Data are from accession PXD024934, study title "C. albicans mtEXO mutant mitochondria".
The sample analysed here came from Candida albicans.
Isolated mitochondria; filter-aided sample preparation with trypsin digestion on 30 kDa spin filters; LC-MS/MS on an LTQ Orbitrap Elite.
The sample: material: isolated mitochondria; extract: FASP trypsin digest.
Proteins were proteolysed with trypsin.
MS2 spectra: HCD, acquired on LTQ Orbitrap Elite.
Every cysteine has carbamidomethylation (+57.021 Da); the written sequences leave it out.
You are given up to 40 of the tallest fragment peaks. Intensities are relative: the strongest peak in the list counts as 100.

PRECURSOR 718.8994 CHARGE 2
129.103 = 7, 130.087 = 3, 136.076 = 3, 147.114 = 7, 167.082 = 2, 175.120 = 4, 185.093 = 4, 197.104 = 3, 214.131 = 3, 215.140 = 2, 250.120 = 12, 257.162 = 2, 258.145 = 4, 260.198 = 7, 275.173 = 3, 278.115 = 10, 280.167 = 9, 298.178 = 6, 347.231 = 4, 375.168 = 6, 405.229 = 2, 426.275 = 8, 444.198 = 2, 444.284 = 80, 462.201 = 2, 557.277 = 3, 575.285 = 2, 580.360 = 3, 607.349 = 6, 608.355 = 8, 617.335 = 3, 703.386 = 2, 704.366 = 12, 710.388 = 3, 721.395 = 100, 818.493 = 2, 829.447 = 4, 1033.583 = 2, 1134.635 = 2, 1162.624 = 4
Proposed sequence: GRPTPVPLTNEQK (probable)
Calculated mass: 1435.7783 Da; Mass error: +4.1 ppm; Taxon: Candida albicans; Order taken from the database: G1-R2, P3-V6, P7-L8, T9-N10
Labelled peaks:
129.103 y(1)-H2O
130.087 y(1)-NH3
147.114 y(1)
197.104 b(2)-NH3
214.131 b(2)
257.162 y(2)-H2O
258.145 y(2)-NH3
275.173 y(2)
580.360 a(6)
608.355 b(6)
710.388 precursor-NH3^2
818.493 b(8)
829.447 y(7)
1033.583 b(10)
1134.635 a(11)
1162.624 b(11)